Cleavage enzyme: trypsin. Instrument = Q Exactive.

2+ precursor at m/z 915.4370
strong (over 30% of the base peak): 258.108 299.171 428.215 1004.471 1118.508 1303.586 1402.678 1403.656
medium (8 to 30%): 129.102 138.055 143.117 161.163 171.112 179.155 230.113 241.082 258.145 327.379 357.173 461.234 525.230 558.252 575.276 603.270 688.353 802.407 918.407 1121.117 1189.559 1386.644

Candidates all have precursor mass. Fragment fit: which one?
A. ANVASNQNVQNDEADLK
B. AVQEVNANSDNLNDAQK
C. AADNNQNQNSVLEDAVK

B = AVQEVNANSDNLNDAQK. Compare the matched b and y ions: 0 for A, 12 for B and 1 for C.

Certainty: 99%
Peak annotations:
| m/z | ion |
|---|---|
| 461.234 | y4 |
| 575.276 | y5 +N |
| 688.353 | y6 +L |
| 802.407 | y7 +N |
| 1004.471 | y9 +SD |
| 1118.508 | y10 +N |
| 1189.559 | y11 +A |
| 1303.586 | y12 +N |
| 1402.678 | y13 +V |
| 171.112 | b2 +AV |
| 299.171 | b3 +Q |
| 428.215 | b4 +E |
| 129.102 | y1-H2O |
| 258.145 | y2-NH3 |
| 558.252 | y5-NH3 |
| 143.117 | a2 |
| 230.113 | int. QE-CO |
| 258.108 | int. QE |